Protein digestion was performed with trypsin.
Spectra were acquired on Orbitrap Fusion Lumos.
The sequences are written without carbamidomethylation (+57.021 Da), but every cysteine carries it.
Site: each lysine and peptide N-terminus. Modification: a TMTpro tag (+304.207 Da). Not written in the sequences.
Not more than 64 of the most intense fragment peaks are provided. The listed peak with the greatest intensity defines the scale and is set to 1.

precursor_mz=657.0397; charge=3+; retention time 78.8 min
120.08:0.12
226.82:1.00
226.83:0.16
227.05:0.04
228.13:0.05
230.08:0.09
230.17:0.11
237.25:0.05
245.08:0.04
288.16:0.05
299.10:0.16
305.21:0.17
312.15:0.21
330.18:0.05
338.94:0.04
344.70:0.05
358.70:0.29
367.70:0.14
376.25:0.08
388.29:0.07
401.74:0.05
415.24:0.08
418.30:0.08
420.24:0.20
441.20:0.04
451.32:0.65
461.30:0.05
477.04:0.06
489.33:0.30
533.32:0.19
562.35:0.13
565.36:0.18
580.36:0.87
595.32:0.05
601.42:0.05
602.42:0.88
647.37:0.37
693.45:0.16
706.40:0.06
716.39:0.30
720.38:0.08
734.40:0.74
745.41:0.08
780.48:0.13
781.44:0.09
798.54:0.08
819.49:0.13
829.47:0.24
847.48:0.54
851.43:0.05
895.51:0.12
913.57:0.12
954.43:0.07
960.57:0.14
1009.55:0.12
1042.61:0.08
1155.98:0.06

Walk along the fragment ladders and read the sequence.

Precursor m/z = 657.0397, charge = 3+, neutral mass = 1968.097 Da.

From the C-terminus, the y series, with water plus one proton (19.018) as its origin:
y1 451.32: +432.30 = K(+304.21)
y2 580.36: +129.04 = E
y3 693.45: +113.09 = L/I
y4 780.48: +87.03 = S
y5 895.51: +115.03 = D
y6 1009.55: +114.04 = N
The whole peptide (MH+) lies 959.55 above the last y ion, matching unidentified residues

b series from the N-terminal end, starting value H+ (1.007):
b1 420.24: +419.23 = D with the terminal +304.21
b2 533.32: +113.08 = L/I
b3 647.37: +114.05 = N
b4 734.40: +87.03 = S
b5 847.48: +113.08 = L/I
b6 960.57: +113.09 = L/I

Answer: the peptide is DINSLINDSIEK, with calculated mass 1968.102 Da. Note that the steps do not separate L from I.

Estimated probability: 99%
Annotated peaks:
451.32  y1
580.36  y2
693.45  y3
780.48  y4
895.51  y5
1009.55  y6
420.24  b1
533.32  b2
647.37  b3
734.40  b4
847.48  b5
960.57  b6
562.35  y2-18
716.39  b4-18
829.47  b5-18
706.40  a4
819.49  a5
228.13  int. IN
230.08  int. ND
305.21  tag ion